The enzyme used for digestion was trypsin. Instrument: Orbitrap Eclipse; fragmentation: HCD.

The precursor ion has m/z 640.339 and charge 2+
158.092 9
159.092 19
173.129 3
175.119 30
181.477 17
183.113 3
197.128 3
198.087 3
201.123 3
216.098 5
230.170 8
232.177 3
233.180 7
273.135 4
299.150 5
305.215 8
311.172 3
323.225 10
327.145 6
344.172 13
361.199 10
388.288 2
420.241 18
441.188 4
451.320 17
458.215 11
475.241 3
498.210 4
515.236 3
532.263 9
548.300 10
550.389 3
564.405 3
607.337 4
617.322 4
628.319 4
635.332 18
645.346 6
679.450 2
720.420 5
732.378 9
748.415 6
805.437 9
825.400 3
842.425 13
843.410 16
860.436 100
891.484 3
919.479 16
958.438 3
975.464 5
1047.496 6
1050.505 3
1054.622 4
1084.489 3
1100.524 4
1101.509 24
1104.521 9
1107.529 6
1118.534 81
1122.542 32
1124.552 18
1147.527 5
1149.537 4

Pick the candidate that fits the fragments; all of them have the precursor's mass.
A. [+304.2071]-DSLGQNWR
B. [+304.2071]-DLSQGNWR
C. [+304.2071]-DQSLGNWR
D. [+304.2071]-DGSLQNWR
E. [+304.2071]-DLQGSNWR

The answer is C.

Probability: 0.99
Peaks accounted for:
y1-NH3 158.092
W immonium 159.092
internal-SL-CO 173.129
y1 175.119
internal-SL-H2O 183.113
internal-QS-H2O 198.087
internal-SL 201.123
internal-QS 216.098
intact tag 305.215
y2-NH3 344.172
y2 361.199
b1 420.241
y3-NH3 458.215
y3 475.241
y4-NH3 515.236
y4 532.263
b2 548.300
a3 607.337
b3-H2O 617.322
y5-NH3 628.319
b3 635.332
y5 645.346
a4 720.420
y6 732.378
b4 748.415
b5 805.437
y7-H2O 842.425
y7-NH3 843.410
y7 860.436
a6 891.484
b6 919.479